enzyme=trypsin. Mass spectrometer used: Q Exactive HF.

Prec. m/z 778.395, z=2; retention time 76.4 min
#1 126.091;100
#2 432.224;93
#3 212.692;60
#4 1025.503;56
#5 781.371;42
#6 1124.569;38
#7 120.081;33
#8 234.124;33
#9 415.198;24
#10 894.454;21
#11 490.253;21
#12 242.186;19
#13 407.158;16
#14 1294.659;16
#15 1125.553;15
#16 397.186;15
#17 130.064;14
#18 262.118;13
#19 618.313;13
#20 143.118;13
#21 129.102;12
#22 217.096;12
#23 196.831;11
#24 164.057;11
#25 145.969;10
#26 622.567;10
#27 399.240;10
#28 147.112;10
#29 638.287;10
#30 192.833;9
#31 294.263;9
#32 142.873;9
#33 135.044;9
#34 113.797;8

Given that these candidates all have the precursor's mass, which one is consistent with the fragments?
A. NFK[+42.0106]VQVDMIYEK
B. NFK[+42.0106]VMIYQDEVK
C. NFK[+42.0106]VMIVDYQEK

Result: B, NFK[+42.0106]VMIYQDEVK. A count of matched b and y ions gives 6 for A, 10 for B and 8 for C.

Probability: 99%
Assignments: y1 at 147.112, y4 at 490.253, y5 at 618.313, y6 at 781.371, y7 at 894.454, y8 at 1025.503, y9 at 1124.569, y10 at 1294.659, b2 at 262.118, b3 at 432.224, y1-H2O at 129.102, b3-NH3 at 415.198, a2 at 234.124, internal-YQD at 407.158, imm. F at 120.081, imm. K(ac)-NH3 at 126.091, imm. K(ac) at 143.118